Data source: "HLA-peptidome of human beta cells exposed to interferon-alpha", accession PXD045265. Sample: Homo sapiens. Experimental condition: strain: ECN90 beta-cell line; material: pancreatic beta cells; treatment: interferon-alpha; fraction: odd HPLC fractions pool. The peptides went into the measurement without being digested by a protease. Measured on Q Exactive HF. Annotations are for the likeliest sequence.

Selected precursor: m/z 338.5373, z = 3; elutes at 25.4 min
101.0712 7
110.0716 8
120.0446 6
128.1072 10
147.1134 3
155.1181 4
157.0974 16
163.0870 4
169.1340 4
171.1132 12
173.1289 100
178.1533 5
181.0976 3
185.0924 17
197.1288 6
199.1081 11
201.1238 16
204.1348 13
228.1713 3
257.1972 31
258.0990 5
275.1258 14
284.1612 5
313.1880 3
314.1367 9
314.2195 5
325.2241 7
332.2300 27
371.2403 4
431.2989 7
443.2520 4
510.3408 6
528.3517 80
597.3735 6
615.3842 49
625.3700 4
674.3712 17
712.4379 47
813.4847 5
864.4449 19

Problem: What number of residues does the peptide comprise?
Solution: Residue count: 10.

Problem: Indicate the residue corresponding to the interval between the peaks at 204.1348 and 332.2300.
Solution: Gap: 128.0952 | Match: lysine (K) | Residue mass: 128.0950

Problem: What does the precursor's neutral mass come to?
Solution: It is 1012.590 Da, since (m/z − 1.00728) × 3 gives that value.

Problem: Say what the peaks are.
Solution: y1 +K = 147.1134, y2 +G = 204.1348, y3 +K = 332.2300, y4 +V = 431.2989, y5 +P = 528.3517, y6 +S = 615.3842, y7 +P = 712.4379, y8 +T = 813.4847, b2 +TV = 201.1238, y3-H2O = 314.2195, y6-H2O = 597.3735, b3-H2O = 284.1612, a2 = 173.1289, internal-PS-CO = 157.0974, internal-PV-CO = 169.1340, internal-TP-CO = 171.1132, internal-TP-H2O = 181.0976, internal-PS = 185.0924, internal-PV = 197.1288, internal-TP = 199.1081, internal-VK = 228.1713, internal-PVK = 325.2241

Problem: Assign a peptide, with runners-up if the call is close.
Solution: {"TVTPSPVKGK": "99%"}

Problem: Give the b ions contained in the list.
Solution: b2.

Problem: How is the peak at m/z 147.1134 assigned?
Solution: The identity of the m/z 147.1134 peak is y1: the last residue (K), charge 1+.

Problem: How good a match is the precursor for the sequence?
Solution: Expected m/z 338.5378; deviation -1.6 ppm.